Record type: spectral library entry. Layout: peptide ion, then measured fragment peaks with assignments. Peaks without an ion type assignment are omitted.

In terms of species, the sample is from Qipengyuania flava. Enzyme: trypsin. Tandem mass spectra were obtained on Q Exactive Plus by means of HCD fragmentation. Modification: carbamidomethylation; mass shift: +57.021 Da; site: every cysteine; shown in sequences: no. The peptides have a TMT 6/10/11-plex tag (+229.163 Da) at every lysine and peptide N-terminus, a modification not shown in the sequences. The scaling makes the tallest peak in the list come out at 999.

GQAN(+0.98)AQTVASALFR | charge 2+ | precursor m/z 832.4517
m/z: 120.08 Int.: 165 "F immonium" | m/z: 158.09 Int.: 53 "y1-NH3" | m/z: 175.12 Int.: 535 "y1" |
m/z: 230.17 Int.: 866 "tag ion" | m/z: 287.19 Int.: 132 "b1" | m/z: 322.19 Int.: 35 "y2" |
m/z: 387.26 Int.: 55 "a2" | m/z: 415.25 Int.: 227 "b2" | m/z: 458.29 Int.: 124 "a3" |
m/z: 486.28 Int.: 189 "b3" | m/z: 601.31 Int.: 999 "b4" | m/z: 664.38 Int.: 56 "y6" |
m/z: 672.36 Int.: 96 "b5" | m/z: 823.44 Int.: 144 "parent-H2O++" | m/z: 823.95 Int.: 233 "parent-NH3++" |
m/z: 901.44 Int.: 40 "b7" | m/z: 1063.59 Int.: 892 "y10" | m/z: 1161.60 Int.: 38 "y11-NH3" |
m/z: 1178.61 Int.: 168 "y11" | m/z: 1229.62 Int.: 109 "b11" | m/z: 1249.64 Int.: 106 "y12" |
m/z: 1342.72 Int.: 41 "b12"
How sure: 99%

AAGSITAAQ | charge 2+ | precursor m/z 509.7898
m/z: 147.08 Int.: 768 "y1" | m/z: 173.09 Int.: 67 "int TA" | m/z: 201.09 Int.: 146 "y2-NH3" |
m/z: 218.11 Int.: 318 "y2" | m/z: 230.17 Int.: 574 "tag ion" | m/z: 273.21 Int.: 52 "a1" |
m/z: 301.20 Int.: 116 "b1" | m/z: 372.24 Int.: 68 "b2" | m/z: 429.27 Int.: 106 "b3" |
m/z: 488.30 Int.: 75 "a4" | m/z: 498.29 Int.: 163 "b4-H2O" | m/z: 516.30 Int.: 999 "b4" |
m/z: 601.38 Int.: 147 "a5" | m/z: 611.37 Int.: 71 "b5-H2O" | m/z: 629.38 Int.: 512 "b5" |
m/z: 712.42 Int.: 506 "b6-H2O" | m/z: 730.43 Int.: 550 "b6" | m/z: 783.45 Int.: 141 "b7-H2O" |
m/z: 801.46 Int.: 322 "b7" | m/z: 872.50 Int.: 51 "b8"
How sure: 99%

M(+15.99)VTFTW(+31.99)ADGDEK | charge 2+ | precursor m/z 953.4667
m/z: 230.17 Int.: 288 "tag ion" | m/z: 358.26 Int.: 61 "y1-H2O" | m/z: 376.28 Int.: 92 "y1" |
m/z: 377.20 Int.: 70 "b1" | m/z: 412.28 Int.: 60 "b2-CH4SO" | m/z: 448.28 Int.: 17 "a2" |
m/z: 476.28 Int.: 11 "b2" | m/z: 487.31 Int.: 12 "y2-H2O" | m/z: 505.32 Int.: 164 "y2" |
m/z: 513.32 Int.: 54 "b3-CH4SO" | m/z: 660.39 Int.: 42 "b4-CH4SO" | m/z: 677.36 Int.: 184 "y4" |
m/z: 761.44 Int.: 16 "b5-CH4SO" | m/z: 792.39 Int.: 26 "y5" | m/z: 863.42 Int.: 15 "y6" |
m/z: 921.47 Int.: 999 "parent-CH4SO++" | m/z: 979.51 Int.: 26 "b6-CH4SO" | m/z: 1064.46 Int.: 39 "y7-NH3" |
m/z: 1081.50 Int.: 14 "y7" | m/z: 1165.57 Int.: 72 "b8-CH4SO" | m/z: 1182.55 Int.: 44 "y8" |
m/z: 1329.60 Int.: 44 "y9" | m/z: 1337.61 Int.: 46 "b10-CH4SO" | m/z: 1430.64 Int.: 43 "y10" |
m/z: 1529.70 Int.: 12 "y11"
How sure: 90%